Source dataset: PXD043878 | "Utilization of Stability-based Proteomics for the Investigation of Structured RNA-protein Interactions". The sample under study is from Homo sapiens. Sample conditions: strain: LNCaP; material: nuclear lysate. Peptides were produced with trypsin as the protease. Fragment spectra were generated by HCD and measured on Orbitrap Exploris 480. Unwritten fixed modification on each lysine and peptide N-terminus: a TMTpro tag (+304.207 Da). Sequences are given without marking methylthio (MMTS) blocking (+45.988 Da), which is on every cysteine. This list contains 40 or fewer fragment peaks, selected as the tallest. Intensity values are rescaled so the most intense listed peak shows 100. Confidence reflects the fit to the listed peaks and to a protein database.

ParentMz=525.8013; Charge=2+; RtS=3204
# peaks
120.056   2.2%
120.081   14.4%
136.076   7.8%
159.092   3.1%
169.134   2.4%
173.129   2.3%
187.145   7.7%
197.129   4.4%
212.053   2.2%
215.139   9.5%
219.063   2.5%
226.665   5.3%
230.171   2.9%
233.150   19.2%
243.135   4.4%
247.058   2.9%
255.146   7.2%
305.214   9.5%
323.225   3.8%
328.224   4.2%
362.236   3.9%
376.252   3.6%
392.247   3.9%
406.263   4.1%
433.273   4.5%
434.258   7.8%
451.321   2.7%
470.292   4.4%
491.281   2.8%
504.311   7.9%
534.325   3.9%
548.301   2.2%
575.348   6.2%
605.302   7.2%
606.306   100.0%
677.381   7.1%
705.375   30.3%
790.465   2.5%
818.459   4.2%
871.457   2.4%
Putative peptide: EGDVLTL
Probability: 80%
Alternatives: EGDVITI - 15%
Measured neutral mass: 1049.588 Da
Fragment ions under the best match: 215.139 y2-H2O | 233.150 y2 | 305.214 intact tag | 328.224 y3-H2O | 406.263 a1 | 434.258 b1 | 491.281 b2 | 606.306 b3 | 677.381 a4 | 705.375 b4 | 790.465 a5 | 818.459 b5